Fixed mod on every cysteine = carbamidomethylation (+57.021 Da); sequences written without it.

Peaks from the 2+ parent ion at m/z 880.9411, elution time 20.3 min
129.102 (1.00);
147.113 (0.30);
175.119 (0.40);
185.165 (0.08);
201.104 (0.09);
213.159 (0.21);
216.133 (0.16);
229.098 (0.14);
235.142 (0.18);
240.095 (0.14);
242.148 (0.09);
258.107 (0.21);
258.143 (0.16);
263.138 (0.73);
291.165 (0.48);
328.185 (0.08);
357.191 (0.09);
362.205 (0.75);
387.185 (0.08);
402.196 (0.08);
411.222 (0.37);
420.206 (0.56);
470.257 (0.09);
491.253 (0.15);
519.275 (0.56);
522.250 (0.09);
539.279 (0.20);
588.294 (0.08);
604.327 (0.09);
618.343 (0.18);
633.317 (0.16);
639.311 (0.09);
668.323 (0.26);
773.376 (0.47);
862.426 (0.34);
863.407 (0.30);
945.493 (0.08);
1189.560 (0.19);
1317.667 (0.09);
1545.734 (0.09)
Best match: SKPMKEDNNLSLQEK (0.90)
PTMs: none | Formula: C73H125N21O27S | Theoretical neutral mass: 1759.8774 Da | Mass error: -5.6 ppm | Share of listed intensity explained: 28% | Backbone bonds with an ion: 6 of 14 | From protein: Ras GTPase-activating-like protein IQGAP1 (Iqgap1, Q9JKF1) | Protein's organism: Mus musculus | Measured neutral mass: 1759.868 Da
Marked peaks: 129.102 [y1-H2O] | 147.113 [y1] | 216.133 [b2] | 258.143 [y2-H2O] | 387.185 [y3-NH3] | 522.250 [y9-NH3^2] | 604.327 [y5] | 773.376 [y13^2] | 945.493 [y8] | 1189.560 [y10] | 1317.667 [y11] | 1545.734 [y13]

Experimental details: Biological source: Mus musculus. Recorded for this sample: material: male germ cells; fraction: fraction 1. The digest was prepared with trypsin. The spectra come from Q Exactive HF, and fragmentation was by HCD.